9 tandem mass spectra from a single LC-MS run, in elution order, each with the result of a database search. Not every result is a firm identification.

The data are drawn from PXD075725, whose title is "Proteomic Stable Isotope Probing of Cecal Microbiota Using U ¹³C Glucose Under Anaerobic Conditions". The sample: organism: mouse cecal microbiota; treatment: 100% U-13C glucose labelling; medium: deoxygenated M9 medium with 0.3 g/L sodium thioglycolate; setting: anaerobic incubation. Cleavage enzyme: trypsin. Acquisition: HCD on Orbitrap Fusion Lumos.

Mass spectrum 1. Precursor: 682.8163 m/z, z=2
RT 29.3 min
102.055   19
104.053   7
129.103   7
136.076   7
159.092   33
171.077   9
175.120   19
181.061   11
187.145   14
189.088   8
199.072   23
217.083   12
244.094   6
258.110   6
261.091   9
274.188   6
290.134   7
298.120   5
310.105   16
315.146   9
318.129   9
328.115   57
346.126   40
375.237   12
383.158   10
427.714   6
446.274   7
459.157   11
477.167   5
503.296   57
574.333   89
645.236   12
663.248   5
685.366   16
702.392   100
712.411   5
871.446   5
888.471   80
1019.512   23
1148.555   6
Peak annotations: 175.120 (y1 +R), 274.188 (y2 +V), 375.237 (y3 +T), 446.274 (y4 +A), 503.296 (y5 +G), 574.333 (y6 +A), 702.392 (y7 +Q), 888.471 (y8 +W), 1019.512 (y9 +M), 1148.555 (y10 +E), 217.083 (b2 +ES), 346.126 (b3 +E), 477.167 (b4 +M), 663.248 (b5 +W), 685.366 (y7-NH3), 871.446 (y8-NH3), 199.072 (b2-H2O), 328.115 (b3-H2O), 459.157 (b4-H2O), 645.236 (b5-H2O), 102.055 (a1), 189.088 (a2), 318.129 (a3), 261.091 (internal EM), 315.146 (internal WQ), 104.053 (M immonium), 159.092 (W immonium)
Sequence: ESEMWQAGATVR
Posterior probability: 0.99

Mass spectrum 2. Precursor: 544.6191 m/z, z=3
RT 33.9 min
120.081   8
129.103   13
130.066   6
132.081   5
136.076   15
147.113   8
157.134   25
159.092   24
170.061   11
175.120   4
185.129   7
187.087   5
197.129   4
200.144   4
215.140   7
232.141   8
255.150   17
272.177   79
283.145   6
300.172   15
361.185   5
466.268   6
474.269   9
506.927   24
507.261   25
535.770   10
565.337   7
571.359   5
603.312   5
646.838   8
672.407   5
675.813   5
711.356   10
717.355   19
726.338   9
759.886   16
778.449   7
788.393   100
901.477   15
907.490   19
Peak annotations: 147.113 (y1 +K), 711.356 (y5), 646.838 (y11²⁺), 759.886 (y13²⁺ +PE), 506.927 (y13³⁺), 129.103 (y1-H2O), 507.261 (y4-H2O), 136.076 (Y immonium), 159.092 (W immonium)
Sequence: IPEGPVAEKWTNYK
Posterior probability: 0.90
Likely interfering peptide: WIANELEGR (2+), giving 175.120 (y1), 232.141 (y2), 300.172 (b2), 361.185 (y3), 474.269 (y4), 603.312 (y5), 717.355 (y6), 788.393 (y7), 901.477 (y8)

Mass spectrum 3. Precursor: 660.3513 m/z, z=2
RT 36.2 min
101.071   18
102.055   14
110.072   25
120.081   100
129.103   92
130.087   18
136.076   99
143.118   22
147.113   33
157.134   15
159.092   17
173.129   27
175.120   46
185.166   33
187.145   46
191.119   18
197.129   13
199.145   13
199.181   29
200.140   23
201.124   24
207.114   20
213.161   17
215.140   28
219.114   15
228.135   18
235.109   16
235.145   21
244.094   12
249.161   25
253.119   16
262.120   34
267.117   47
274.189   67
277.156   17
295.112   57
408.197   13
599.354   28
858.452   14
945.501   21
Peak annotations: 175.120 (y1 +R), 274.189 (y2 +V), 945.501 (y8), 262.120 (b2 +FN), 102.055 (E immonium), 120.081 (F immonium)
Sequence: FNIGEKLEDVR
Posterior probability: 0.90

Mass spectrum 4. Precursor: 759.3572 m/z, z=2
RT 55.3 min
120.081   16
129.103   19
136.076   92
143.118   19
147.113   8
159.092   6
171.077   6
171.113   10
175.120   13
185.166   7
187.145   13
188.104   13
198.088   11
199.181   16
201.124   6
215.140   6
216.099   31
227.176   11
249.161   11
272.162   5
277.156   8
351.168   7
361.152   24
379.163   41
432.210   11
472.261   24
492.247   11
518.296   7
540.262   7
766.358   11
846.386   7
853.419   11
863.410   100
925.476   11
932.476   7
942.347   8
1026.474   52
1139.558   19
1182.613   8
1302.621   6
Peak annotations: 175.120 (y1 +R), 540.262 (y4 +FSM), 766.358 (y6 +PE), 863.410 (y7 +P), 432.210 (y7²⁺), 1026.474 (y8 +Y), 1139.558 (y9 +I), 1302.621 (y10 +Y), 216.099 (b2 +NT), 379.163 (b3 +Y), 492.247 (b4 +I), 846.386 (y7-NH3), 198.088 (b2-H2O), 361.152 (b3-H2O), 188.104 (a2), 351.168 (a3), 249.161 (internal YI-CO), 277.156 (internal YI), 120.081 (F immonium), 136.076 (Y immonium)
Sequence: NTYIYPPEFSMR
Posterior probability: 0.99

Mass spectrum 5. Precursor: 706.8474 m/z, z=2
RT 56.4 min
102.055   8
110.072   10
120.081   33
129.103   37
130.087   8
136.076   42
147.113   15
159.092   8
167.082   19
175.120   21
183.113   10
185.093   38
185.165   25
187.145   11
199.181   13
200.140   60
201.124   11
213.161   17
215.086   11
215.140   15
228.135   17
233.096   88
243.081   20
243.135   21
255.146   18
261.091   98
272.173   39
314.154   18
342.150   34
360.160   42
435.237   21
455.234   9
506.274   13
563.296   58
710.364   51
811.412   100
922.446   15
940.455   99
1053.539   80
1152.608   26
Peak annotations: 175.120 (y1 +R), 272.173 (y2 +P), 435.237 (y3 +Y), 506.274 (y4 +A), 563.296 (y5 +G), 710.364 (y6 +F), 811.412 (y7 +T), 940.455 (y8 +E), 1053.539 (y9 +L), 1152.608 (y10 +V), 261.091 (b2 +EM), 360.160 (b3 +V), 255.146 (y2-NH3), 922.446 (y8-H2O), 243.081 (b2-H2O), 342.150 (b3-H2O), 455.234 (b4-H2O), 102.055 (a1), 233.096 (a2), 185.165 (internal VL-CO), 213.161 (internal VL), 215.140 (internal LE-CO), 243.135 (internal LE), 120.081 (F immonium), 136.076 (Y immonium)
Sequence: EMVLETFGAYPR
Posterior probability: 0.99

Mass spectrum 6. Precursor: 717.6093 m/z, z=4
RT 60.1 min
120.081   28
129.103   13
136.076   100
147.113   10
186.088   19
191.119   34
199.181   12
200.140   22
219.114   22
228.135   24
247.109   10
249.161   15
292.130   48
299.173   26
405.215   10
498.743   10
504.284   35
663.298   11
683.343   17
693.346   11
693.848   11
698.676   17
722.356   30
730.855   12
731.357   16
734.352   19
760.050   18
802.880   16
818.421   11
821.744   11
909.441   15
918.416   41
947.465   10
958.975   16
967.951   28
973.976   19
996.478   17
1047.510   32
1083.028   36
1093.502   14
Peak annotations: 147.113 (y1 +K), 663.298 (y6), 996.478 (y9 +PVH), 498.743 (y9²⁺), 734.352 (y13²⁺), 802.880 (y14²⁺ +H), 973.976 (y17²⁺ +TQI), 1047.510 (y18²⁺ +F), 698.676 (y18³⁺), 1083.028 (y19²⁺ +A), 722.356 (y19³⁺), 760.050 (y20³⁺ +L), 821.744 (y22³⁺ +AN), 292.130 (b3 +GAY), 405.215 (b4 +L), 129.103 (y1-H2O), 186.088 (internal AN), 191.119 (internal AF-CO), 200.140 (internal NL-CO), 219.114 (internal AF), 228.135 (internal NL), 299.173 (internal LAN), 120.081 (F immonium), 136.076 (Y immonium)
Sequence: GAYLANLAFTQIHPTC[Carbamidomethyl]IPVHGEDQSK
Posterior probability: 0.90

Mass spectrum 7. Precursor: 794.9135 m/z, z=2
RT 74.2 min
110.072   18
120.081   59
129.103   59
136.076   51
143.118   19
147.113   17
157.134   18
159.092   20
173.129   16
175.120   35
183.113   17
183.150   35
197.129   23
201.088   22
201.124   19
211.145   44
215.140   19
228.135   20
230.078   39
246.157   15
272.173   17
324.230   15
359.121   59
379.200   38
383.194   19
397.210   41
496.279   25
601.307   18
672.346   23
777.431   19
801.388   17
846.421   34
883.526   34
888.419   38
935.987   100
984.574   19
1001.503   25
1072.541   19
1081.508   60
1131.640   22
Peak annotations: 147.113 (y1 +K), 883.526 (y8), 984.574 (y9 +T), 1131.640 (y10 +F), 230.078 (b2 +DN), 359.121 (b3 +E), 129.103 (y1-H2O), 201.124 (y2-NH3), 120.081 (F immonium)
Sequence: DNEVFTPIDLINAK
Posterior probability: 0.90

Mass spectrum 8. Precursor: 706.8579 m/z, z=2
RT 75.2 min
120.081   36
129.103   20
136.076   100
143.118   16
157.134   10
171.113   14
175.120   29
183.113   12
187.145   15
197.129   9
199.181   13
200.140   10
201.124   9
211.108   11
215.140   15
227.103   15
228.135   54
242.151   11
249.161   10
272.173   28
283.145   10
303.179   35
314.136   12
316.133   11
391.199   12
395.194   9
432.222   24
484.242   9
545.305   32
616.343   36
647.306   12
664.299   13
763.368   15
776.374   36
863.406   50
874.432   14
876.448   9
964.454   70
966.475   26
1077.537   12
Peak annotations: 175.120 (y1 +R), 966.475 (y8), 763.368 (y6-NH3), 316.133 (b3-H2O), 120.081 (F immonium)
Sequence: TTMISVLEESFR
Posterior probability: 0.60
Alternative assignments: none of these (confidence 0.40)
Likely interfering peptide: LNYPESVAYITSC[Carbamidomethyl]ALEGAR (3+), giving 228.135 (b2), 303.179 (y3), 391.199 (b3), 432.222 (y4), 545.305 (y5), 616.343 (y6), 776.374 (y7), 863.406 (y8), 874.432 (b8), 964.454 (y9), 1077.537 (y10)

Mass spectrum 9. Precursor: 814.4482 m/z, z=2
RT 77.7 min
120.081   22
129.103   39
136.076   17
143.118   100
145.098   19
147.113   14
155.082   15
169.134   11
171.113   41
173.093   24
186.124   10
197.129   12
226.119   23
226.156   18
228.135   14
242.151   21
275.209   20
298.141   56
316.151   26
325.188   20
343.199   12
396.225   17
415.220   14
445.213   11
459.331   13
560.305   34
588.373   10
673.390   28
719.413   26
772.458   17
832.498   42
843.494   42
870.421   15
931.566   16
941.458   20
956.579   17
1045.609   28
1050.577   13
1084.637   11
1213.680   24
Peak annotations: 147.113 (y1 +K), 560.305 (y5), 673.390 (y6 +I), 772.458 (y7 +V), 843.494 (y8 +A), 956.579 (y9 +I), 1084.637 (y10 +Q), 1213.680 (y11 +E), 316.151 (b3 +DSL), 415.220 (b4 +V), 129.103 (y1-H2O), 298.141 (b3-H2O), 1050.577 (b10-H2O)
Sequence: DSLVEQIAVIGENLK
Posterior probability: 0.99